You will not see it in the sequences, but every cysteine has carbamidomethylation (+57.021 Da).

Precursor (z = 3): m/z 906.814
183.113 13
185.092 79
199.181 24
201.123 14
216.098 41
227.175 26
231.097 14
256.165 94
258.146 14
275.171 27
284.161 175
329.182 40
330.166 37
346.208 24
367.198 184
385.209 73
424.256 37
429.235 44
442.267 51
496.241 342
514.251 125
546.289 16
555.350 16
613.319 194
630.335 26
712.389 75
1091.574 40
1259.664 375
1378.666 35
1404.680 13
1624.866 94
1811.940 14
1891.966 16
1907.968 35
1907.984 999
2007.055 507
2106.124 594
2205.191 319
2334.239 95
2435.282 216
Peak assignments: 275.171: y2, 346.208: y3, 1624.866: y16, 1907.984: y19, 2007.055: y20, 2106.124: y21, 2205.191: y22, 2334.239: y23, 2435.282: y24, 185.092: b2, 284.161: b3, 385.209: b4, 514.251: b5, 613.319: b6, 712.389: b7, 258.146: y2-NH3, 329.182: y3-NH3, 367.198: b4-H2O, 496.241: b5-H2O, 256.165: a3, 183.113: int VT-H2O, 201.123: int VT, 231.097: int TE, 330.166: int VTE, 429.235: int VTEV
Matches:
#1 [Acetyl]-AAVTEVVVPADGAEARPLAAEELAAQK - very likely, 90%
Intensity explained: 85%; Backbone bonds with an ion: 10 of 26; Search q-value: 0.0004; Organism: Mus musculus; Precursor neutral mass: 2717.420 Da; Residues the ladder does not order: A1-A2, P9-D11, G12-A24, Q26-K27

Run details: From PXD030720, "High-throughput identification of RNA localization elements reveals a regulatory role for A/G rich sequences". Organism of origin: Mus musculus. Recorded for this sample: material: RNA pull-down eluate from differentiated neuronal cell lysate; extract: desthiobiotinylated RNA affinity purification. The peptides result from digestion with trypsin. Acquisition was done on Q Exactive HF. Fragments with a clear isotope pattern were recalculated as singly charged ions.